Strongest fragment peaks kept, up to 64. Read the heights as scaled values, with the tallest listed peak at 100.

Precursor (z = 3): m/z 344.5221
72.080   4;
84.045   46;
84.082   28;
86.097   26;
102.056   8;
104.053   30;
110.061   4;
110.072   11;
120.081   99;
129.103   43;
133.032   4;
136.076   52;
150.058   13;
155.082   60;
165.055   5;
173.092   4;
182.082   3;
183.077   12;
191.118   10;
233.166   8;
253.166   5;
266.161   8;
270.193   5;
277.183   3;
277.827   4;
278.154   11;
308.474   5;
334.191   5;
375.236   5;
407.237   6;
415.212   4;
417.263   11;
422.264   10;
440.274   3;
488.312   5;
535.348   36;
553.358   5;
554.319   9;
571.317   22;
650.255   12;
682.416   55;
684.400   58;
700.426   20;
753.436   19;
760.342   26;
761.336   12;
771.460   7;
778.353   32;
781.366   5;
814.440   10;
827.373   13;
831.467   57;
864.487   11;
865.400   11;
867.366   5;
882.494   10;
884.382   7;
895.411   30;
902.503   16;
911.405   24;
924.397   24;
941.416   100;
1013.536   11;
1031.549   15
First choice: EAFLRHKM
ID confidence: secure
PTMs: none
Formula: C46H74N14O11S
Precursor error: +6.0 ppm
Explained intensity: 46%
Bond coverage: 7 of 7
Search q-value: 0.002
Protein match: Lysine-specific demethylase 4A (KDM4A, O75164)
Measured neutral mass: 1030.544 Da
Order taken from the database: none
Annotated peaks: 120.081 -> imm F | 684.400 -> y5+ | 831.467 -> y6+ | 84.045 -> imm E-H2O | 535.348 -> int(LRHK) | 104.053 -> imm M | 84.082 -> imm K-NH3 | 86.097 -> imm L/I | 571.317 -> y4+ | 902.503 -> y7+ | 1031.549 -> precursor+ | 150.058 -> y1+ | 183.077 -> b2-H2O+ | 417.263 -> int(FLR) | 864.487 -> b7-H2O+ | 278.154 -> y2+ | 110.072 -> imm H | 882.494 -> b7+ | 422.264 -> int(RHK) | 814.440 -> y6-NH3+ | 554.319 -> int(FLRH) | 102.056 -> a1+ | 334.191 -> y5-NH3++ | 173.092 -> a2+ | 277.827 -> y6+++ | 415.212 -> y3+

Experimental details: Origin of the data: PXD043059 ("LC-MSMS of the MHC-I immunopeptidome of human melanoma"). The sample under study is from Homo sapiens. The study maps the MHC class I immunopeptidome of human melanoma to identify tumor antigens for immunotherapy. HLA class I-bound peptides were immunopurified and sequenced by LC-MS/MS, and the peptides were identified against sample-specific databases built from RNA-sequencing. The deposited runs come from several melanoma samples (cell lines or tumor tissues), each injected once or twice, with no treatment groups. Conditions of this sample: extract: MHC class I immunoprecipitated peptides. The peptides were analyzed without enzymatic digestion. The measurements were made on orbitrap.